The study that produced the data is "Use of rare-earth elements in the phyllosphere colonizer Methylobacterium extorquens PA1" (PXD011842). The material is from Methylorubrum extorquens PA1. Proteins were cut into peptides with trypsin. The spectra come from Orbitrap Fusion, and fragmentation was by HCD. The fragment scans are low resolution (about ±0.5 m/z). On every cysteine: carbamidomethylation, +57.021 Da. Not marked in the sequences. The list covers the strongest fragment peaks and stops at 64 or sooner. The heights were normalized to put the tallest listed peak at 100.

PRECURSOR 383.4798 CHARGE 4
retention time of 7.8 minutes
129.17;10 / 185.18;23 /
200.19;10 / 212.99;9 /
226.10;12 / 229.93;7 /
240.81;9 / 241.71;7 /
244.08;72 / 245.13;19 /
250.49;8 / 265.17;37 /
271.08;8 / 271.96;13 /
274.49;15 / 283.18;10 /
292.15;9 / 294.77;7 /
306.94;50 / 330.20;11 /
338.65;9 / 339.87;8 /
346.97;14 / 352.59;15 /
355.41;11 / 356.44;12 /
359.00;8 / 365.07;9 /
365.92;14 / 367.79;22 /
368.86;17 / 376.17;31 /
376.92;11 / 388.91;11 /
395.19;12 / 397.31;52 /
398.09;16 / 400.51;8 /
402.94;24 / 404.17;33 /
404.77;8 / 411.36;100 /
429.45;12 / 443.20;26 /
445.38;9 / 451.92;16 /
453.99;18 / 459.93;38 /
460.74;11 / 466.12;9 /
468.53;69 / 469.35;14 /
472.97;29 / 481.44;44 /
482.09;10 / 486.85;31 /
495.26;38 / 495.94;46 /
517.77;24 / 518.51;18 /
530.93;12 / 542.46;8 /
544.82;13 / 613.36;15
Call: RRRPSPAPAVAQPK - 0.99
PTMs: none | Calculated mass: 1529.8903 Da | Error: -0.1 ppm | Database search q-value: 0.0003 | Precursor neutral mass: 1529.890 Da | Order not fixed by the main ion series: R1-A7, A11-Q12, P13-K14
Peak identities: a1 or y1-H2O = 129.17, y2 = 244.08, b7 2+ = 411.36, y4 = 443.20, b8 2+ = 459.93, b9 2+ = 495.26, y5 = 542.46, b10 2+ = 544.82, y6 = 613.36